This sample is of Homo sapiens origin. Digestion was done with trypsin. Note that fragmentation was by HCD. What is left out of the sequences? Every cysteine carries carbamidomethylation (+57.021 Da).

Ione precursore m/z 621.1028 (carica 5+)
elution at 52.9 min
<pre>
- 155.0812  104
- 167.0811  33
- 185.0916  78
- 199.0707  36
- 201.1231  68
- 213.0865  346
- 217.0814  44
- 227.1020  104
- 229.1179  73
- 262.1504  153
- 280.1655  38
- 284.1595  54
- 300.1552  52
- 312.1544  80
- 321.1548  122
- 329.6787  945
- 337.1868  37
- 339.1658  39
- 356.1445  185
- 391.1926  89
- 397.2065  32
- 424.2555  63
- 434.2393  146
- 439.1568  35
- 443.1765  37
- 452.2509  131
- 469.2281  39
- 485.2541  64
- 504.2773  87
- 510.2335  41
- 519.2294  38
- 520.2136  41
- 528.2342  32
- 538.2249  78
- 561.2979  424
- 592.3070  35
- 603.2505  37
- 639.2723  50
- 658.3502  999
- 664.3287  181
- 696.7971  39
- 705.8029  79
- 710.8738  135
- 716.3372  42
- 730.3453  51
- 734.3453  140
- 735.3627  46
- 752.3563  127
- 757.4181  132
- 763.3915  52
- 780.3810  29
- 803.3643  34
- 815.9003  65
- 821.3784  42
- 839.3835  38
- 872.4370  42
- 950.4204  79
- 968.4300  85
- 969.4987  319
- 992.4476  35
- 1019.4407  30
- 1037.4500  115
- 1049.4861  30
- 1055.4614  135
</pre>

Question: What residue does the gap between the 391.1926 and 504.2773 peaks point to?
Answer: gap=113.0847; residue=leucine or isoleucine (L/I); residue mass=113.0841

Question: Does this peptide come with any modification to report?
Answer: Yes; deamidation on N2.

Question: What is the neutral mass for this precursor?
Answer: Using (m/z − 1.00728) × 5, the mass is 3100.478 Da.

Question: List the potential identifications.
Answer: EN[Deamidated]GHVTISESPEELGTPGPSLPDVPGIESR - high

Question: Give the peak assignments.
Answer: internal PG (155.08); internal SP-H2O (167.08); internal SP (185.09); internal VT (201.12); internal PD (213.09); a2 (217.08); internal PE (227.10); y2 (262.15); internal ELG (300.16); internal PDV (312.15); y6 2+ (329.68); internal PGPS (339.17); internal PEE (356.14); y3 (391.19); internal PGIE (397.21); b4 (439.16); internal ESPE (443.18); internal PGPSL (452.25); internal PEEL (469.23); y9 2+ (485.25); y4 (504.28); a5 (510.23); b10-H2O 2+ (519.23); b5-H2O (520.21); b10 2+ (528.23); b5 (538.22); y5 (561.30); b6 (639.27); y6 (658.35); b13-H2O 2+ (696.80); b13 2+ (705.80); y14 2+ (710.87); b7-H2O (734.35); b7 (752.36); y7 (757.42); b8-H2O (821.38); b8 (839.38); y8 (872.44); b9-H2O (950.42); b9 (968.43); y9 (969.50); b10-H2O (1037.45); b10 (1055.46)

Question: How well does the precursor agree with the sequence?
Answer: Theoretical m/z = 621.1040, thus error = -1.9 ppm.

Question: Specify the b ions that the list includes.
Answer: b4, b5, b6, b7, b8, b9, b10 and b13.

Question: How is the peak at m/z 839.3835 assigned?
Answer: Assignment for m/z 839.3835: b8, i.e. the first 8 residues (ENGHVTIS), charge 1+.

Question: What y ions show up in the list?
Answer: y2, y3, y4, y5, y6, y7, y8, y9 and y14.